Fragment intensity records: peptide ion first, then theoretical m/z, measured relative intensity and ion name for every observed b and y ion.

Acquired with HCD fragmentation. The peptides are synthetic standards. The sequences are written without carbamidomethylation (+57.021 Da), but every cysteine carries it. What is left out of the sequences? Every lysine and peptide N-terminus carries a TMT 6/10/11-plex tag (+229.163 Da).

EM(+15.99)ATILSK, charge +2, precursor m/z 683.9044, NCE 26
359.213 / 75 <b1>
376.276 / 100 <y1>
463.308 / 50 <y2>
506.248 / 25 <b2>
576.392 / 100 <y3>
577.285 / 50 <b3>
678.333 / 25 <b4>
689.476 / 50 <y4>
790.524 / 75 <y5>
791.417 / 50 <b5>
861.561 / 50 <y6>
904.501 / 50 <b6>
1008.596 / 25 <y7>

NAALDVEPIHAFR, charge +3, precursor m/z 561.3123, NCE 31
175.119 / 4 <y1>
265.645 / 19 <y4^2>
322.187 / 6 <y2>
344.213 / 2 <b1>
370.714 / 44 <y6^2>
393.224 / 14 <y3>
415.250 / 9 <b2>
435.235 / 2 <y7^2>
484.769 / 4 <y8^2>
486.287 / 33 <b3>
530.283 / 32 <y4>
542.283 / 1 <y9^2>
599.371 / 16 <b4>
643.367 / 10 <y5>
645.356 / 2 <b10^2>
714.398 / 100 <b5>
740.420 / 96 <y6>
813.467 / 27 <b6>
869.463 / 17 <y7>
942.509 / 28 <b7>
968.531 / 4 <y8>
1083.558 / 4 <y9>
1152.646 / 2 <b9>

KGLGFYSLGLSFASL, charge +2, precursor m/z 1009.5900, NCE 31
132.102 / 2 <y1>
219.134 / 10 <y2>
290.171 / 4 <y3>
437.239 / 3 <y4>
524.271 / 4 <y5>
587.428 / 7 <b1>
606.363 / 19 <b7^2>
662.905 / 24 <b8^2>
691.416 / 69 <b9^2>
694.377 / 8 <y7>
747.958 / 59 <b10^2>
757.534 / 8 <b3>
791.474 / 100 <b11^2>
814.555 / 4 <b4>
865.008 / 43 <b12^2>
900.527 / 49 <b13^2>
944.043 / 27 <b14^2>
961.624 / 10 <b5>
1124.687 / 15 <b6>
1211.719 / 16 <b7>
1324.803 / 18 <b8>
1381.824 / 16 <b9>
1494.908 / 12 <b10>
1581.940 / 5 <b11>

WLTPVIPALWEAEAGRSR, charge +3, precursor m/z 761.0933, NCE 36
175.119 / 18 <y1>
262.151 / 4 <y2>
273.659 / 20 <y5^2>
338.180 / 2 <y6^2>
373.699 / 20 <y7^2>
416.250 / 38 <b1>
438.220 / 4 <y8^2>
475.274 / 5 <y4>
529.334 / 31 <b2>
531.260 / 13 <y9^2>
546.311 / 11 <y5>
587.802 / 9 <y10^2>
630.381 / 75 <b3>
671.847 / 59 <y12^2>
675.353 / 7 <y6>
727.434 / 2 <b4>
728.389 / 15 <y13^2>
746.390 / 29 <y7>
777.923 / 2 <y14^2>
826.502 / 100 <b5>
875.433 / 15 <y8>
876.973 / 24 <y16^2>
933.515 / 28 <y17^2>
939.586 / 67 <b6>
1010.565 / 3 <b16^2>
1054.081 / 7 <b17^2>
1061.512 / 20 <y9>
1107.676 / 14 <b8>
1174.596 / 6 <y10>
1220.760 / 9 <b9>
1245.633 / 6 <y11>
1342.686 / 38 <y12>
1455.770 / 4 <y13>
1651.891 / 3 <y15>

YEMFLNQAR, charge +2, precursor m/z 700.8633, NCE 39
175.119 / 97 <y1>
246.156 / 18 <y2>
374.215 / 14 <y3>
393.234 / 40 <b1>
488.258 / 13 <y4>
522.276 / 76 <b2>
601.342 / 15 <y5>
653.317 / 90 <b3>
748.410 / 17 <y6>
800.385 / 100 <b4>
879.451 / 34 <y7>
913.469 / 35 <b5>
1027.512 / 20 <b6>
1155.571 / 6 <b7>

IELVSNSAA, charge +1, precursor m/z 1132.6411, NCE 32
343.254 / 28 <b1>
449.199 / 1 <y5>
472.297 / 80 <b2>
585.381 / 100 <b3>
684.449 / 78 <b4>
771.481 / 27 <b5>
885.524 / 20 <b6>
972.556 / 19 <b7>
1043.593 / 10 <b8>